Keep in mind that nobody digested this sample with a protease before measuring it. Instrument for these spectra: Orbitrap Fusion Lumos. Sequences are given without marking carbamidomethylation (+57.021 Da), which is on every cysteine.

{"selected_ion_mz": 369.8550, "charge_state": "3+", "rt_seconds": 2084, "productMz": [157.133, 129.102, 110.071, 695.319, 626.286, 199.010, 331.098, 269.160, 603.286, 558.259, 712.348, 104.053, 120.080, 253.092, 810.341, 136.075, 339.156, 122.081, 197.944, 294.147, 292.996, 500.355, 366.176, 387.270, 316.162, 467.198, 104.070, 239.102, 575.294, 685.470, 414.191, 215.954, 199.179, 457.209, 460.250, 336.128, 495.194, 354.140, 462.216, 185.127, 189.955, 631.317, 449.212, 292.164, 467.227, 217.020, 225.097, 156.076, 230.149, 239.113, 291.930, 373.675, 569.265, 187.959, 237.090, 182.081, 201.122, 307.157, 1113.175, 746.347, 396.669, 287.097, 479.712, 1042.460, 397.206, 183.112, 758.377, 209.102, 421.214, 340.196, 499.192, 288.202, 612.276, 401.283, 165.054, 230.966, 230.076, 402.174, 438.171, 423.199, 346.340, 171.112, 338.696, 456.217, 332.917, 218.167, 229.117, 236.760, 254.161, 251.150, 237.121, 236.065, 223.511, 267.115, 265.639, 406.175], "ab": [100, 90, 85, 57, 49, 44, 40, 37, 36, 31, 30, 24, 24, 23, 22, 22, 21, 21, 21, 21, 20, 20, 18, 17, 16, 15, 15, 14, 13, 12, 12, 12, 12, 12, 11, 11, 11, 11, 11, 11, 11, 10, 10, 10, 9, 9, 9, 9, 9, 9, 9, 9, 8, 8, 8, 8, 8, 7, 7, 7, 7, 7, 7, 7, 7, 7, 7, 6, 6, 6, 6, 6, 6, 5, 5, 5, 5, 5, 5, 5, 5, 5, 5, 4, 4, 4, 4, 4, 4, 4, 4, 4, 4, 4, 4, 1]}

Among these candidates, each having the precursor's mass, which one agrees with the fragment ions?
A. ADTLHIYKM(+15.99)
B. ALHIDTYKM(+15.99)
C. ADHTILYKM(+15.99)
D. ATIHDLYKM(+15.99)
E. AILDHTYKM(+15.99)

E
Matched fragment ions of the b and y series: 2 for A, 5 for B, 2 for C, 2 for D and 7 for E.

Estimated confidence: near certain
Interpreted peaks: [(294.147, "y2"), (457.209, "y3"), (558.259, "y4"), (695.319, "y5"), (810.341, "y6"), (462.216, "y7^2"), (185.127, "b2"), (230.149, "y2-CH4SO"), (631.317, "y5-CH4SO"), (339.156, "y5-H2O^2"), (746.347, "y6-CH4SO"), (396.669, "y6-H2O^2"), (157.133, "a2"), (336.128, "internal DHT-H2O"), (354.140, "internal DHT"), (366.176, "internal LDH"), (402.174, "internal HTY"), (104.053, "imm. M"), (110.071, "imm. H"), (136.075, "imm. Y")]